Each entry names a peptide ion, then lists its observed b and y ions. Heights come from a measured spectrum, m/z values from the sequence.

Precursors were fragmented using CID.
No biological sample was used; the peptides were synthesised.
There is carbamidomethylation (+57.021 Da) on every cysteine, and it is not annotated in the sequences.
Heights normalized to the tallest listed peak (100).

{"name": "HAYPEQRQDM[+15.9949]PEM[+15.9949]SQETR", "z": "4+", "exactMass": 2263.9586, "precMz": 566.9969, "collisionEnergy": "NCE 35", "peaks": [[175.119, 1, "y1"], [203.108, 1, "y3(2+)"], [209.103, 2, "b2"], [235.113, 1, "b4(2+)"], [267.138, 1, "y4(2+)"], [276.167, 3, "y2"], [299.635, 1, "b5(2+)"], [310.654, 2, "y5(2+)"], [337.498, 1, "b8(3+)"], [363.664, 2, "b6(2+)"], [372.167, 3, "b3"], [375.841, 1, "b9(3+)"], [384.171, 5, "y6(2+)"], [405.209, 8, "y3"], [424.852, 9, "b10(3+)"], [441.714, 3, "b7(2+)"], [457.203, 3, "b11(3+)"], [469.219, 3, "b4"], [497.219, 15, "y8(2+)"], [500.217, 40, "b12(3+)"], [505.744, 6, "b8(2+)"], [513.889, 4, "y12(3+)"], [533.268, 11, "y4"], [549.229, 44, "b13(3+)"], [556.575, 9, "y13(3+)"], [578.240, 4, "b14(3+)"], [598.262, 5, "b5"], [599.589, 2, "y14(3+)"], [620.300, 18, "y5"], [620.926, 10, "b15(3+)"], [628.250, 4, "y10(2+)"], [636.775, 100, "b10(2+)"], [663.940, 8, "b16(3+)"], [685.301, 2, "b11(2+)"], [686.295, 3, "y16(3+)"], [692.279, 3, "y11(2+)"], [697.623, 3, "b17(3+)"], [726.321, 2, "b6"], [749.823, 16, "b12(2+)"], [767.335, 40, "y6"], [770.330, 1, "y12(2+)"], [834.359, 1, "y13(2+)"], [866.856, 2, "b14(2+)"], [882.422, 1, "b7"], [896.378, 1, "y7"], [898.881, 3, "y14(2+)"], [930.886, 1, "b15(2+)"], [947.407, 1, "y15(2+)"], [993.431, 2, "y8"], [1010.480, 1, "b8"], [1028.939, 1, "y16(2+)"], [1045.931, 1, "b17(2+)"], [1064.457, 1, "y17(2+)"], [1125.507, 1, "b9"]]}

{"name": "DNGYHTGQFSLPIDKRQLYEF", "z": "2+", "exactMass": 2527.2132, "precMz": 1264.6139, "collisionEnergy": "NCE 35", "peaks": [[450.162, 1, "b4"], [458.192, 1, "y3"], [554.228, 1, "b10(2+)"], [571.276, 1, "y4"], [587.221, 3, "b5"], [659.297, 1, "b12(2+)"], [688.269, 4, "b6"], [699.335, 1, "y5"], [711.393, 1, "y11(2+)"], [745.290, 1, "b7"], [773.352, 1, "b14(2+)"], [828.443, 1, "y13(2+)"], [837.400, 1, "b15(2+)"], [855.436, 9, "y6"], [873.349, 6, "b8"], [892.473, 1, "y14(2+)"], [915.450, 1, "b16(2+)"], [920.983, 1, "y15(2+)"], [971.507, 4, "y16(2+)"], [979.479, 2, "b17(2+)"], [983.531, 100, "y7"], [1020.417, 8, "b9"], [1036.021, 4, "b18(2+)"], [1040.036, 11, "y17(2+)"], [1098.558, 9, "y8"], [1107.449, 4, "b10"], [1117.553, 8, "b19(2+)"], [1121.568, 3, "y18(2+)"], [1150.079, 9, "y19(2+)"], [1182.074, 18, "b20(2+)"], [1207.100, 66, "y20(2+)"], [1211.642, 1, "y9"], [1220.533, 19, "b11"], [1308.695, 46, "y10"], [1317.586, 1, "b12"], [1421.779, 7, "y11"], [1430.670, 8, "b13"], [1508.811, 9, "y12"], [1545.697, 43, "b14"], [1655.879, 8, "y13"], [1673.792, 2, "b15"], [1783.938, 1, "y14"], [1829.893, 1, "b16"], [1840.959, 7, "y15"], [1942.007, 5, "y16"], [1957.952, 1, "b17"]]}

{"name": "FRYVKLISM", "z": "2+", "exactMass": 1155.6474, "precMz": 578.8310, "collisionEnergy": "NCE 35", "peaks": [[237.090, 38, "y2"], [296.180, 1, "y5(2+)"], [304.177, 9, "b2"], [347.705, 3, "b5(2+)"], [350.174, 7, "y3"], [404.247, 43, "b6(2+)"], [427.246, 1, "y7(2+)"], [460.789, 100, "b7(2+)"], [463.258, 3, "y4"], [467.240, 6, "b3"], [504.305, 24, "b8(2+)"], [505.297, 15, "y8(2+)"], [566.309, 44, "b4"], [591.353, 8, "y5"], [690.422, 2, "y6"], [694.404, 68, "b5"], [807.488, 58, "b6"], [853.485, 7, "y7"], [920.572, 74, "b7"], [1007.604, 3, "b8"], [1009.586, 1, "y8"]]}

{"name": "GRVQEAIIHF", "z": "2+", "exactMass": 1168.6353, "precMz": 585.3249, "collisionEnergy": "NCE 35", "peaks": [[166.086, 1, "y1"], [214.130, 1, "b2"], [303.145, 28, "y2"], [313.198, 1, "b3"], [321.172, 1, "b6(2+)"], [365.200, 1, "y6(2+)"], [377.714, 3, "b7(2+)"], [416.229, 8, "y3"], [429.229, 1, "y7(2+)"], [434.256, 3, "b8(2+)"], [441.257, 1, "b4"], [478.764, 1, "y8(2+)"], [502.785, 81, "b9(2+)"], [529.313, 2, "y4"], [570.299, 6, "b5"], [600.350, 3, "y5"], [641.337, 6, "b6"], [729.393, 1, "y6"], [754.421, 31, "b7"], [857.452, 1, "y7"], [867.505, 100, "b8"], [956.520, 1, "y8"], [1004.564, 2, "b9"]]}

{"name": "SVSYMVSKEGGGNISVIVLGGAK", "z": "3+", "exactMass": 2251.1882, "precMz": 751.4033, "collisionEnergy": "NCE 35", "peaks": [[218.150, 1, "y2"], [223.142, 1, "y5(2+)"], [274.140, 1, "b3"], [275.171, 2, "y3"], [329.218, 1, "y7(2+)"], [332.193, 11, "y4"], [378.753, 1, "y8(2+)"], [422.269, 2, "y9(2+)"], [437.203, 3, "b4"], [445.277, 10, "y5"], [506.244, 2, "b9(2+)"], [544.345, 15, "y6"], [563.266, 6, "b11(2+)"], [564.343, 4, "y12(2+)"], [568.244, 4, "b5"], [591.777, 4, "b12(2+)"], [592.854, 3, "y13(2+)"], [621.364, 9, "y14(2+)"], [648.798, 19, "b13(2+)"], [657.429, 40, "y7"], [667.312, 6, "b6"], [685.886, 9, "y15(2+)"], [705.340, 100, "b14(2+)"], [756.498, 11, "y8"], [793.449, 24, "y17(2+)"], [798.390, 10, "b16(2+)"], [842.983, 12, "y18(2+)"], [843.530, 91, "y9"], [854.932, 5, "b17(2+)"], [882.439, 5, "b8"], [904.467, 10, "b18(2+)"], [908.503, 13, "y19(2+)"], [956.614, 8, "y10"], [961.009, 16, "b19(2+)"], [990.035, 11, "y20(2+)"], [1011.482, 4, "b9"], [1018.030, 2, "b21(2+)"], [1033.551, 29, "y21(2+)"], [1053.549, 6, "b22(2+)"], [1068.503, 3, "b10"], [1070.657, 4, "y11"], [1125.525, 2, "b11"], [1127.678, 1, "y12"], [1182.546, 2, "b12"], [1184.700, 2, "y13"], [1241.721, 1, "y14"], [1296.589, 3, "b13"], [1370.764, 1, "y15"], [1409.673, 1, "b14"], [1496.705, 1, "b15"], [1595.773, 1, "b16"], [1708.857, 1, "b17"]]}

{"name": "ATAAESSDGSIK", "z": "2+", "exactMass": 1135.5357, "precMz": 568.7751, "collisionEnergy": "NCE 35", "peaks": [[173.092, 5, "b2"], [244.129, 6, "b3"], [260.197, 4, "y2"], [303.658, 1, "y6(2+)"], [315.166, 18, "b4"], [347.174, 5, "y7(2+)"], [347.229, 5, "y3"], [404.250, 8, "y4"], [411.696, 3, "y8(2+)"], [444.209, 28, "b5"], [447.214, 1, "y9(2+)"], [482.733, 37, "y10(2+)"], [519.277, 12, "y5"], [531.241, 10, "b6"], [533.257, 10, "y11(2+)"], [606.309, 33, "y6"], [618.273, 4, "b7"], [693.341, 100, "y7"], [733.300, 6, "b8"], [790.321, 4, "b9"], [822.384, 84, "y8"], [877.353, 4, "b10"], [893.421, 48, "y9"], [964.458, 59, "y10"], [990.437, 6, "b11"], [1065.506, 1, "y11"]]}

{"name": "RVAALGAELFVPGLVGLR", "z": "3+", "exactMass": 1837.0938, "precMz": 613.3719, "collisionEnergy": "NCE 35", "peaks": [[175.119, 1, "y1"], [256.171, 1, "b5(2+)"], [256.177, 1, "b2"], [279.192, 1, "y5(2+)"], [288.203, 1, "y2"], [307.703, 1, "y6(2+)"], [320.200, 1, "b7(2+)"], [327.214, 1, "b3"], [345.224, 4, "y3"], [356.229, 21, "y7(2+)"], [384.722, 2, "b8(2+)"], [398.251, 1, "b4"], [405.763, 3, "y8(2+)"], [441.264, 11, "b9(2+)"], [444.293, 4, "y4"], [479.298, 2, "y9(2+)"], [511.335, 1, "b5"], [514.798, 36, "b10(2+)"], [535.840, 2, "y10(2+)"], [557.377, 2, "y5"], [564.332, 100, "b11(2+)"], [568.357, 1, "b6"], [600.361, 1, "y11(2+)"], [635.880, 1, "y12(2+)"], [639.394, 1, "b7"], [641.369, 2, "b13(2+)"], [664.390, 1, "y13(2+)"], [697.911, 3, "b14(2+)"], [711.451, 61, "y7"], [720.932, 1, "y14(2+)"], [747.446, 9, "b15(2+)"], [756.451, 1, "y15(2+)"], [768.436, 6, "b8"], [775.956, 3, "b16(2+)"], [810.520, 10, "y8"], [832.498, 3, "b17(2+)"], [841.504, 1, "y17(2+)"], [881.520, 4, "b9"], [957.588, 8, "y9"], [1028.589, 4, "b10"], [1070.672, 1, "y10"], [1127.657, 5, "b11"], [1199.715, 1, "y11"], [1224.710, 1, "b12"], [1281.731, 1, "b13"], [1394.815, 1, "b14"]]}

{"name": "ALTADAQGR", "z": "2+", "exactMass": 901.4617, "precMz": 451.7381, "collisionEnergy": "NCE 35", "peaks": [[175.119, 5, "y1"], [185.128, 35, "b2"], [216.122, 1, "y4(2+)"], [232.140, 10, "y2"], [273.635, 4, "y5(2+)"], [286.176, 14, "b3"], [309.154, 1, "y6(2+)"], [357.213, 10, "b4"], [359.678, 68, "y7(2+)"], [416.220, 20, "y8(2+)"], [431.236, 27, "y4"], [472.240, 8, "b5"], [543.277, 6, "b6"], [546.263, 35, "y5"], [617.300, 25, "y6"], [671.336, 5, "b7"], [718.348, 100, "y7"], [728.357, 3, "b8"], [831.432, 1, "y8"]]}

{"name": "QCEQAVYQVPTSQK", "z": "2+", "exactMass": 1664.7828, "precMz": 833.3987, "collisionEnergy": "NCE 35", "peaks": [[275.171, 1, "y2"], [289.096, 1, "b2"], [362.203, 3, "y3"], [394.219, 1, "y7(2+)"], [418.139, 4, "b3"], [463.251, 2, "y4"], [475.751, 1, "y8(2+)"], [525.285, 1, "y9(2+)"], [546.198, 2, "b4"], [560.304, 100, "y5"], [560.803, 100, "y10(2+)"], [617.235, 4, "b5"], [659.372, 29, "y6"], [689.354, 1, "y12(2+)"], [716.303, 14, "b6"], [769.369, 3, "y13(2+)"], [787.431, 20, "y7"], [879.367, 6, "b7"], [950.494, 86, "y8"], [1007.425, 9, "b8"], [1049.563, 23, "y9"], [1106.494, 32, "b9"], [1120.600, 15, "y10"], [1203.546, 1, "b10"], [1248.658, 6, "y11"], [1304.594, 1, "b11"], [1377.701, 6, "y12"], [1391.626, 1, "b12"], [1519.685, 2, "b13"], [1537.732, 1, "y13"]]}

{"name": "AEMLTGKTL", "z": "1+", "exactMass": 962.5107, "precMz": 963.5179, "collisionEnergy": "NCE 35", "peaks": [[332.127, 6, "b3"], [361.245, 3, "y3"], [418.266, 8, "y4"], [445.212, 5, "b4"], [519.314, 13, "y5"], [546.259, 22, "b5"], [603.281, 14, "b6"], [632.398, 10, "y6"], [731.376, 36, "b7"], [763.438, 27, "y7"], [832.423, 100, "b8"], [892.481, 1, "y8"]]}

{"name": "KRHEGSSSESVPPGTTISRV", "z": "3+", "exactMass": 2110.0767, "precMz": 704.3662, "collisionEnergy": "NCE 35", "peaks": [[237.655, 1, "y4(2+)"], [274.187, 1, "y2"], [276.156, 1, "b4(2+)"], [285.203, 1, "b2"], [288.179, 1, "y5(2+)"], [348.183, 1, "b6(2+)"], [361.219, 2, "y3"], [367.214, 1, "y7(2+)"], [415.740, 6, "y8(2+)"], [422.262, 1, "b3"], [435.215, 1, "b8(2+)"], [464.267, 79, "y9(2+)"], [474.303, 1, "y4"], [499.736, 5, "b9(2+)"], [513.801, 1, "y10(2+)"], [543.252, 5, "b10(2+)"], [551.305, 2, "b4"], [557.317, 2, "y11(2+)"], [575.351, 6, "y5"], [592.786, 100, "b11(2+)"], [608.326, 1, "b5"], [641.313, 15, "b12(2+)"], [665.354, 5, "y13(2+)"], [676.399, 4, "y6"], [689.839, 6, "b13(2+)"], [695.358, 37, "b6"], [718.350, 1, "b14(2+)"], [733.420, 5, "y7"], [752.386, 1, "y15(2+)"], [768.874, 1, "b15(2+)"], [780.897, 1, "y16(2+)"], [782.390, 1, "b7"], [819.398, 2, "b16(2+)"], [830.473, 15, "y8"], [845.418, 1, "y17(2+)"], [869.422, 1, "b8"], [913.948, 1, "y18(2+)"], [919.456, 2, "b18(2+)"], [927.526, 79, "y9"], [998.465, 3, "b9"], [1026.594, 1, "y10"], [1085.497, 1, "b10"], [1113.626, 2, "y11"], [1184.565, 37, "b11"], [1242.669, 1, "y12"], [1281.618, 1, "b12"], [1329.701, 1, "y13"], [1560.786, 1, "y16"]]}

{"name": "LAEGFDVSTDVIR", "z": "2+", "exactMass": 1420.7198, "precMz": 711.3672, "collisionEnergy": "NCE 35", "peaks": [[288.203, 6, "y2"], [314.171, 5, "b3"], [345.693, 1, "y6(2+)"], [371.193, 3, "b4"], [387.271, 7, "y3"], [395.227, 1, "y7(2+)"], [452.740, 1, "y8(2+)"], [502.298, 17, "y4"], [518.261, 11, "b5"], [526.275, 1, "y9(2+)"], [554.785, 1, "y10(2+)"], [603.346, 21, "y5"], [619.307, 29, "y11(2+)"], [633.288, 15, "b6"], [654.825, 10, "y12(2+)"], [690.378, 100, "y6"], [732.356, 25, "b7"], [789.446, 34, "y7"], [819.388, 5, "b8"], [904.473, 66, "y8"], [920.436, 2, "b9"], [1035.463, 4, "b10"], [1051.542, 18, "y9"], [1108.563, 36, "y10"], [1134.531, 4, "b11"], [1237.606, 11, "y11"], [1247.615, 6, "b12"], [1308.643, 1, "y12"]]}

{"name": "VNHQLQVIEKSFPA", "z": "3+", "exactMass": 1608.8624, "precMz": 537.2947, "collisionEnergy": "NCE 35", "peaks": [[187.108, 39, "y2"], [214.119, 3, "b2"], [240.122, 4, "b4(2+)"], [275.155, 1, "y5(2+)"], [296.664, 4, "b5(2+)"], [334.176, 10, "y3"], [351.178, 8, "b3"], [360.693, 30, "b6(2+)"], [396.219, 69, "y7(2+)"], [410.227, 65, "b7(2+)"], [421.208, 6, "y4"], [445.753, 27, "y8(2+)"], [466.769, 54, "b8(2+)"], [479.236, 49, "b4"], [531.291, 9, "b9(2+)"], [549.303, 18, "y5"], [566.324, 2, "y10(2+)"], [592.320, 11, "b5"], [595.338, 7, "b10(2+)"], [630.353, 13, "y11(2+)"], [638.854, 35, "b11(2+)"], [678.346, 94, "y6"], [698.883, 31, "y12(2+)"], [712.388, 100, "b12(2+)"], [720.379, 37, "b6"], [755.904, 6, "y13(2+)"], [791.430, 64, "y7"], [819.447, 41, "b7"], [890.498, 34, "y8"], [932.531, 4, "b8"], [1018.557, 1, "y9"], [1061.574, 2, "b9"]]}

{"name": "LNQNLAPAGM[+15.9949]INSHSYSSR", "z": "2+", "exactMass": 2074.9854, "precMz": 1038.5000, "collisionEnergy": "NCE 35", "peaks": [[349.183, 1, "y3"], [356.193, 1, "b3"], [470.236, 1, "b4"], [512.246, 4, "y4"], [583.320, 4, "b5"], [599.269, 10, "y10(2+)"], [599.278, 10, "y5"], [627.780, 1, "y11(2+)"], [654.357, 11, "b6"], [711.825, 2, "y13(2+)"], [736.337, 3, "y6"], [739.364, 1, "b14(2+)"], [747.344, 4, "y14(2+)"], [751.410, 1, "b7"], [803.886, 2, "y15(2+)"], [823.369, 4, "y7"], [864.412, 1, "b16(2+)"], [907.928, 1, "b17(2+)"], [937.412, 8, "y8"], [1026.504, 1, "b10"], [1050.496, 3, "y9"], [1139.588, 1, "b11"], [1197.532, 3, "y10"], [1254.553, 11, "y11"], [1325.590, 5, "y12"], [1340.663, 2, "b13"], [1422.643, 100, "y13"], [1477.722, 7, "b14"], [1493.680, 21, "y14"], [1564.754, 5, "b15"], [1606.764, 2, "y15"], [1814.849, 1, "b17"]]}